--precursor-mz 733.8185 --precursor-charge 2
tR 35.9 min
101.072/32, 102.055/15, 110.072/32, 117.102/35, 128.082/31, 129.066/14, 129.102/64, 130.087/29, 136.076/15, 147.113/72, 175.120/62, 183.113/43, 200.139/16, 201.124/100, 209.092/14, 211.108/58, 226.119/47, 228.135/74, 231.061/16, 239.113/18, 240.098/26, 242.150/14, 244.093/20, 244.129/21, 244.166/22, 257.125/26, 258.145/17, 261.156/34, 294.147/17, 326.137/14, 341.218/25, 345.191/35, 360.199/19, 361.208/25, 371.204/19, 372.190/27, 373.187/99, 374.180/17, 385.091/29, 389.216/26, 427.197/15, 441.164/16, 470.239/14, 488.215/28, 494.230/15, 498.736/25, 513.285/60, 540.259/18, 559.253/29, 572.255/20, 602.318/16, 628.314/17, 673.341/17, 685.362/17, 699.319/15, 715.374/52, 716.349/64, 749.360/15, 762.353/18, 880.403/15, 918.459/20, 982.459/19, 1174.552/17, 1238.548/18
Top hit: EVDDQMM[Oxidation]NVQNK (high, 95%); or EVDDQM[Oxidation]MNVQNK (very low, 5%)
Modified residues: oxidation on M7
Calculated mass: 1465.6177 Da
Mass error: +3.2 ppm
Explained intensity: 31%
Bond coverage: 5 of 11
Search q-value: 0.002
Source protein: Tubulin beta chain (ben-1, Q18817)
Residues: 325-336
Taxon: Caenorhabditis elegans
Observed mass: 1465.622 Da
Residues whose order the peaks leave open: E1-Q5, M7-V9
Peak identities for the leading candidate:
101.072/32 imm(Q), 102.055/15 a1, 110.072/32 unknown, 117.102/35 unknown, 128.082/31 unknown, 129.066/14 unknown, 129.102/64 y1-18, 130.087/29 y1-17, 136.076/15 unknown, 147.113/72 y1, 175.120/62 unknown, 183.113/43 unknown, 200.139/16 unknown, 201.124/100 a2, 209.092/14 unknown, 211.108/58 b2-18, 226.119/47 unknown, 228.135/74 unknown, 231.061/16 unknown, 239.113/18 unknown, 240.098/26 unknown, 242.150/14 unknown, 244.093/20 unknown, 244.129/21 y2-17, 244.166/22 unknown, 257.125/26 unknown, 258.145/17 unknown, 261.156/34 y2, 294.147/17 unknown, 326.137/14 b3-18, 341.218/25 unknown, 345.191/35 unknown, 360.199/19 unknown, 361.208/25 unknown, 371.204/19 y3-18, 372.190/27 y3-17, 373.187/99 unknown, 374.180/17 unknown, 385.091/29 unknown, 389.216/26 y3, 427.197/15 unknown, 441.164/16 b4-18, 470.239/14 unknown, 488.215/28 unknown, 494.230/15 unknown, 498.736/25 unknown, 513.285/60 unknown, 540.259/18 unknown, 559.253/29 unknown, 572.255/20 unknown, 602.318/16 unknown, 628.314/17 unknown, 673.341/17 unknown, 685.362/17 y6-64, 699.319/15 unknown, 715.374/52 unknown, 716.349/64 unknown, 749.360/15 y6, 762.353/18 unknown, 880.403/15 y7, 918.459/20 unknown, 982.459/19 unknown, 1174.552/17 unknown, 1238.548/18 unknown

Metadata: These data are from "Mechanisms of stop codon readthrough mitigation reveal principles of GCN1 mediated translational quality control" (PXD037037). Species in the dataset: Caenorhabditis elegans and Homo sapiens. The protein sample was treated with trypsin for digestion. Spectra were acquired by HCD fragmentation; the instrument was Q Exactive HF.